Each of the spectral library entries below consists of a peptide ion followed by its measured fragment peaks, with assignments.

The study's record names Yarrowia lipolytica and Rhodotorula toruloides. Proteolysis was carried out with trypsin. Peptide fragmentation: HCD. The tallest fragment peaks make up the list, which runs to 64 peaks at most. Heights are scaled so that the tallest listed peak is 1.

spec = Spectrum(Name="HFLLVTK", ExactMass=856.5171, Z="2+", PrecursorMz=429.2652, ions=[
    (110.071, 0.43, "imm(H)"),
    (120.080, 0.06, "imm(F)"),
    (129.102, 0.17, "y1-H2O"),
    (130.086, 0.11, "y1-NH3"),
    (136.075, 0.57),
    (147.112, 0.19, "y1"),
    (165.054, 0.19),
    (175.118, 0.05),
    (178.322, 0.07),
    (182.081, 0.31),
    (184.060, 0.05),
    (201.067, 0.06),
    (201.087, 0.49),
    (201.123, 1.00),
    (215.102, 0.10),
    (229.118, 0.85),
    (230.150, 0.08, "y2-H2O"),
    (233.092, 0.06),
    (248.160, 0.19, "y2"),
    (255.136, 0.05),
    (257.140, 0.15, "a2"),
    (259.155, 0.06),
    (261.087, 0.06),
    (277.820, 0.08),
    (282.145, 0.13),
    (285.135, 0.26, "b2"),
    (290.851, 0.08),
    (300.156, 0.47),
    (302.117, 0.12),
    (314.155, 0.17),
    (316.114, 0.07),
    (320.125, 0.29),
    (330.118, 0.07),
    (335.808, 0.12),
    (342.164, 0.09),
    (347.231, 0.06, "y3"),
    (350.797, 0.20),
    (350.851, 0.06),
    (350.895, 0.22),
    (352.813, 0.05),
    (353.820, 0.16),
    (361.200, 0.25),
    (366.131, 0.07),
    (367.809, 0.08),
    (368.807, 0.61),
    (368.905, 0.78),
    (374.245, 0.07),
    (380.209, 0.07, "b3-H2O"),
    (398.220, 0.14, "b3"),
    (446.290, 0.34),
    (474.286, 0.48),
    (511.307, 0.22, "b4"),
    (533.326, 0.09),
    (543.311, 0.10),
    (561.319, 0.18),
    (573.402, 0.08, "y5"),
    (582.380, 0.06, "a5"),
    (610.376, 0.09, "b5"),
    (647.366, 0.16),
    (658.344, 0.06),
    (675.364, 0.31),
    (676.359, 0.35),
    (677.351, 0.08),
    (720.470, 0.21, "y6")
])
Estimated confidence: secure, 99%

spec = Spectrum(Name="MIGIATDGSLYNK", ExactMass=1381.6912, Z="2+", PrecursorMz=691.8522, ions=[
    (126.617, 0.03),
    (129.102, 0.06, "y1-H2O"),
    (136.075, 0.03, "imm(Y)"),
    (143.118, 0.12, "internal IG-CO"),
    (147.112, 0.04, "y1"),
    (148.218, 0.10),
    (148.239, 0.02),
    (171.113, 0.07, "internal IG"),
    (172.115, 0.15),
    (178.315, 0.03),
    (217.137, 1.00, "a2"),
    (217.161, 0.03),
    (219.132, 0.03),
    (242.151, 0.05, "internal GIA"),
    (244.130, 0.02, "y2-NH3"),
    (245.132, 0.31, "b2"),
    (261.156, 0.07, "y2"),
    (278.153, 0.03),
    (284.197, 0.04, "internal IGI"),
    (294.182, 0.03),
    (302.154, 0.44, "b3"),
    (304.151, 0.02),
    (343.201, 0.02),
    (355.237, 0.02, "internal IGIA"),
    (373.189, 0.04),
    (387.243, 0.16, "a4"),
    (415.238, 0.06, "b4"),
    (424.221, 0.07, "y3"),
    (440.214, 0.02, "y8-H2O++"),
    (458.282, 0.02, "a5"),
    (461.252, 0.03),
    (480.220, 0.02),
    (486.272, 0.03, "b5"),
    (506.263, 0.08),
    (528.262, 0.02),
    (532.268, 0.02, "y10-H2O++"),
    (537.309, 0.03, "y4"),
    (538.301, 0.02),
    (546.268, 0.02),
    (561.291, 0.03),
    (610.274, 0.02),
    (624.332, 0.02, "y5"),
    (626.836, 0.04),
    (631.827, 0.07),
    (668.351, 0.02),
    (674.360, 0.02),
    (681.355, 0.11, "y6"),
    (683.355, 0.09),
    (683.896, 0.02),
    (796.384, 0.14, "y7"),
    (797.388, 0.17),
    (897.434, 0.20, "y8"),
    (898.435, 0.33),
    (951.452, 0.06, "y9-NH3"),
    (968.470, 0.35, "y9"),
    (969.471, 0.77),
    (1081.543, 0.03, "y10"),
    (1082.558, 0.09),
    (1121.563, 0.08, "y11-NH3"),
    (1122.545, 0.02, "b11"),
    (1138.575, 0.21, "y11"),
    (1139.577, 0.88),
    (1214.041, 0.02),
    (1252.654, 0.04)
])
Estimated confidence: secure, 99%

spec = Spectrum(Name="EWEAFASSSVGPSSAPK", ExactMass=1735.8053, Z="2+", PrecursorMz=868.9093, ions=[
    (111.927, 0.04),
    (118.655, 0.05),
    (119.486, 0.04),
    (120.080, 0.17, "imm(F)"),
    (123.521, 0.04),
    (130.064, 0.14),
    (135.730, 0.05),
    (136.141, 0.04),
    (138.218, 0.06),
    (147.112, 0.07, "y1"),
    (157.059, 0.12),
    (178.316, 0.23),
    (191.116, 0.08, "internal AF-CO"),
    (197.685, 0.06),
    (199.912, 0.06),
    (201.086, 0.10, "internal EA"),
    (219.113, 0.09, "internal AF"),
    (244.165, 0.30, "y2"),
    (270.123, 0.17),
    (280.107, 0.15),
    (288.134, 0.37, "a2"),
    (298.118, 0.73, "b2-H2O"),
    (315.201, 0.08, "y3"),
    (316.129, 0.30, "b2"),
    (334.140, 0.11),
    (348.156, 0.09, "internal EAF"),
    (365.817, 0.07),
    (387.168, 0.14, "internal WEA"),
    (389.995, 0.07),
    (398.174, 0.06),
    (427.161, 0.43, "b3-H2O"),
    (445.171, 0.20, "b3"),
    (463.547, 0.07),
    (498.197, 0.32, "b4-H2O"),
    (516.211, 0.15, "b4"),
    (586.318, 0.23, "y6"),
    (611.800, 0.26),
    (643.339, 0.60, "y7"),
    (645.266, 0.11, "b5-H2O"),
    (716.302, 0.09, "b6-H2O"),
    (734.314, 0.13, "b6"),
    (742.409, 0.13, "y8"),
    (829.441, 0.27, "y9"),
    (837.337, 0.11),
    (866.416, 0.10),
    (916.468, 0.38, "y10"),
    (1003.503, 0.99, "y11"),
    (1074.538, 1.00, "y12"),
    (1203.597, 0.08, "y13-H2O"),
    (1221.606, 0.83, "y13"),
    (1222.582, 0.45),
    (1240.515, 0.13),
    (1292.647, 0.47, "y14"),
    (1421.698, 0.23, "y15")
])
Estimated confidence: secure, 99%

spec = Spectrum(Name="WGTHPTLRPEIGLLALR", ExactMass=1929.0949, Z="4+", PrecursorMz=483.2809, ions=[
    (110.070, 0.10, "imm(H)"),
    (130.064, 0.02),
    (132.080, 0.13),
    (157.132, 0.02),
    (159.090, 0.18, "imm(W)"),
    (170.059, 0.35),
    (171.111, 0.02, "internal IG"),
    (175.118, 0.07, "y1"),
    (219.099, 0.06),
    (233.097, 0.04),
    (236.664, 0.05, "y4++"),
    (260.113, 0.03),
    (278.124, 0.02, "internal GTH-H2O"),
    (288.202, 0.08, "y2"),
    (296.134, 0.07, "internal GTH"),
    (351.140, 0.02),
    (359.239, 0.36, "y3"),
    (409.198, 0.03),
    (419.182, 0.02),
    (437.192, 0.19),
    (443.561, 0.02),
    (454.217, 0.02),
    (465.187, 0.06),
    (472.323, 0.29, "y4"),
    (474.520, 0.13),
    (474.771, 0.07),
    (479.023, 1.00, "parent-NH3++++"),
    (479.273, 0.56, "parent-NH3++++ M+1"),
    (489.292, 0.02),
    (523.317, 0.03),
    (529.321, 0.14, "y14+++"),
    (555.657, 0.07),
    (563.004, 0.02, "y15+++"),
    (569.357, 0.02, "y10++"),
    (576.007, 0.07),
    (579.787, 0.09, "b10-NH3++"),
    (582.011, 0.60, "y16+++"),
    (585.407, 0.03, "y5"),
    (588.298, 0.02, "b10++"),
    (594.671, 0.05),
    (600.346, 0.18),
    (625.899, 0.13, "y11++"),
    (636.328, 0.03, "b11-NH3++"),
    (642.428, 0.08, "y6"),
    (655.834, 0.05),
    (664.348, 0.02, "b12-H2O++"),
    (664.839, 0.39, "b12-NH3++"),
    (667.417, 0.02, "y12-H2O++"),
    (673.353, 0.14, "b12++"),
    (676.423, 0.25, "y12++"),
    (681.416, 0.04),
    (694.389, 0.02, "internal PTLRPE"),
    (707.384, 0.08),
    (712.377, 0.05),
    (715.932, 0.06),
    (721.381, 0.35, "b13-NH3++"),
    (724.950, 0.90, "y13++"),
    (729.895, 0.10, "b13++"),
    (755.513, 0.02, "y7"),
    (777.923, 0.04, "b14-NH3++"),
    (793.478, 0.02, "y14++"),
    (864.490, 0.05),
    (977.573, 0.04),
    (981.604, 0.04, "y9")
])
Estimated confidence: secure, 99%